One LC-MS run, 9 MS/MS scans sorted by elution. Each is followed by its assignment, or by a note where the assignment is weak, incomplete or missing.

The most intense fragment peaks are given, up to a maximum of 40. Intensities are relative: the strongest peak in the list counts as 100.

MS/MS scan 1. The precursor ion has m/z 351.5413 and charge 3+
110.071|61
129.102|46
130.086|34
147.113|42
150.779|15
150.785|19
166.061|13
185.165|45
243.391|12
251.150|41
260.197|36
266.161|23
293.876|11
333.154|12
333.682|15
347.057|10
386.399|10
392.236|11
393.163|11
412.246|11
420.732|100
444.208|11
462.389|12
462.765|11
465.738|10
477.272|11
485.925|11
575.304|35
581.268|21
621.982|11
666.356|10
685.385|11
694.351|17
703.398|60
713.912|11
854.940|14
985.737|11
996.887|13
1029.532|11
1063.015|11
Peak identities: 147.113 = y1 +K, 260.197 = y2 +I, 575.304 = y5 +GEE, 703.398 = y6 +K, 420.732 = y7²⁺ +H, 477.272 = y8²⁺ +I, 129.102 = y1-H2O, 130.086 = y1-NH3, 685.385 = y6-H2O, 185.165 = a2, 251.150 = int. IH, 266.161 = int. HK, 444.208 = int. KGEE, 110.071 = imm H
Leading candidate: VIHKGEEIK
Match probability: 0.99
Other possibilities: nothing close
Bond coverage: 6 of 8 | From protein: Uncharacterized protein (CHLRE_16g692751v5, A8JBH7) | Protein positions: 105-113 | Organism: Chlamydomonas reinhardtii | Precursor neutral mass: 1051.602 Da

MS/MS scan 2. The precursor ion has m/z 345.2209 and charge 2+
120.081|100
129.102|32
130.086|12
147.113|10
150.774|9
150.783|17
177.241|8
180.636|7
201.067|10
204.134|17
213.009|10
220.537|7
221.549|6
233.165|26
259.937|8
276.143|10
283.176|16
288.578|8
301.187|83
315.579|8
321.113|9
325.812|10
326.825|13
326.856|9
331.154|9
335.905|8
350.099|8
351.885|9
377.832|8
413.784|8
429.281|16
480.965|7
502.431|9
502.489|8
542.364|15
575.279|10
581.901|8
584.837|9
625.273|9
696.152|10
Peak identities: no ion series assigned
Leading candidate: not identified
Precursor neutral mass: 688.427 Da

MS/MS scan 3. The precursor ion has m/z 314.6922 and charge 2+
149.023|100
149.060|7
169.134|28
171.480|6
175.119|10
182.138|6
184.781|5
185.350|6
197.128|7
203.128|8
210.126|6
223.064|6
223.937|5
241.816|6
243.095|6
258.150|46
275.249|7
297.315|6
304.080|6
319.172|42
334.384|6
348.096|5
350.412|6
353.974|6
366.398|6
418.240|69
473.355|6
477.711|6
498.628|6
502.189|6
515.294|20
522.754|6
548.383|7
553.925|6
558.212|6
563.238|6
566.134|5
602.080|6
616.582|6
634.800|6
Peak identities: no ion series assigned
Leading candidate: no reliable match
Precursor neutral mass: 627.370 Da

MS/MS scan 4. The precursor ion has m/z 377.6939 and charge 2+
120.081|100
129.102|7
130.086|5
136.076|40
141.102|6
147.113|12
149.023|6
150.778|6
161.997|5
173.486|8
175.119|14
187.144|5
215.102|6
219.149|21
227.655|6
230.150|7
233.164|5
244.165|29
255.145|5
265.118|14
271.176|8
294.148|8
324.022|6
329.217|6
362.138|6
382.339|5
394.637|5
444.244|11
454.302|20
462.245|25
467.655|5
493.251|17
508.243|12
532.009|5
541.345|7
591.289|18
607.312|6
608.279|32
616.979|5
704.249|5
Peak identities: no ion series assigned
Leading candidate: none found
Precursor neutral mass: 753.373 Da

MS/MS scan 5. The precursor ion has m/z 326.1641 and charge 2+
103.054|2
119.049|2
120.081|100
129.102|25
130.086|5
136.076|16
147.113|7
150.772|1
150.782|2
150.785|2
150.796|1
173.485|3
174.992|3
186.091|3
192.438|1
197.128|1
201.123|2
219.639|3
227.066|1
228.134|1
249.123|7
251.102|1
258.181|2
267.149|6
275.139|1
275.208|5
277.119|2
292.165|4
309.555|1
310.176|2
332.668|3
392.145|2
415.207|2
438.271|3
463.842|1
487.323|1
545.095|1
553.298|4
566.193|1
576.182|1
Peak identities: no ion series assigned
Leading candidate: unidentified
Precursor neutral mass: 650.314 Da

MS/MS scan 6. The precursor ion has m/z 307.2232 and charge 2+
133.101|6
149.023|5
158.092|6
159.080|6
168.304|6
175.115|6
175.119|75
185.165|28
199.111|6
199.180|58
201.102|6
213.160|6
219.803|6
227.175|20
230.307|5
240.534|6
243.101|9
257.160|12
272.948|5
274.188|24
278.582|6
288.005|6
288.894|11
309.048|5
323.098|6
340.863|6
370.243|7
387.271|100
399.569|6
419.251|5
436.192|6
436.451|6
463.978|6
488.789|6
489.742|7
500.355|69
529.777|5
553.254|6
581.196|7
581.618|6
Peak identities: no ion series assigned
Leading candidate: unidentified
Precursor neutral mass: 612.432 Da

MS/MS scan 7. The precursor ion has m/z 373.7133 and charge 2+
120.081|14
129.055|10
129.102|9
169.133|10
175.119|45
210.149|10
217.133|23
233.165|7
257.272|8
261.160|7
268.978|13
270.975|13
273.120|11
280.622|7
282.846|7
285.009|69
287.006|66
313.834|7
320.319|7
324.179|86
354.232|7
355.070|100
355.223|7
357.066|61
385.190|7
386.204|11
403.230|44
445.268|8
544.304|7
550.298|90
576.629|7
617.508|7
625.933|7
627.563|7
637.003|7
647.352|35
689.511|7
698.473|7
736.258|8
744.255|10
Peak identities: no ion series assigned
Leading candidate: no peptide assigned
Precursor neutral mass: 745.412 Da

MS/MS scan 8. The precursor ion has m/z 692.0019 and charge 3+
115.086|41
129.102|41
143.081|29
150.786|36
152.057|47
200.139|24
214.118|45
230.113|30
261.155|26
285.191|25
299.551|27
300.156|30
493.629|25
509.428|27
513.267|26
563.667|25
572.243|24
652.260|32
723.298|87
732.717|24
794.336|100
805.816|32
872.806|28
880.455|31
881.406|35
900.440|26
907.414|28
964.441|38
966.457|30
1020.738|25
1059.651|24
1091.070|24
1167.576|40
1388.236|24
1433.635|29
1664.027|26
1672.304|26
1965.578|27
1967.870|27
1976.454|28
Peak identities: no ion series assigned
Leading candidate: no peptide assigned
Precursor neutral mass: 2072.984 Da

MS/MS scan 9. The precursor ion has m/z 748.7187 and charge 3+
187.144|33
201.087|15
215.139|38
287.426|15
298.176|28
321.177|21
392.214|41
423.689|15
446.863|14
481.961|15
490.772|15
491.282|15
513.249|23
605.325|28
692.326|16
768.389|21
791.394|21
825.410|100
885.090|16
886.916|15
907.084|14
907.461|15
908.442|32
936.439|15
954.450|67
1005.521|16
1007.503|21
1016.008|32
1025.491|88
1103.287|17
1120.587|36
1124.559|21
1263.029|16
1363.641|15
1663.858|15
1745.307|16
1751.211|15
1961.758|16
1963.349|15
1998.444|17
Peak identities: no ion series assigned
Leading candidate: unknown
Precursor neutral mass: 2243.134 Da

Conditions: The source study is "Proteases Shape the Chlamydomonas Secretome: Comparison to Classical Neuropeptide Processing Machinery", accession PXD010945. The sample originates from Chlamydomonas reinhardtii. Soluble secretome of mating Chlamydomonas reinhardtii gametes (plus and minus mixed) was analysed to find proteases and cleaved extracellular matrix proteins such as pherophorins. Proteins were fractionated by SDS-PAGE gel slices and identified by LC-MS/MS. Runs are replicate secretome preparations without a comparison between conditions. Sample conditions: material: soluble secretome of mating gametes; extract: SDS-PAGE gel slice, tryptic digest. Digest: trypsin. Instrument = Orbitrap Fusion.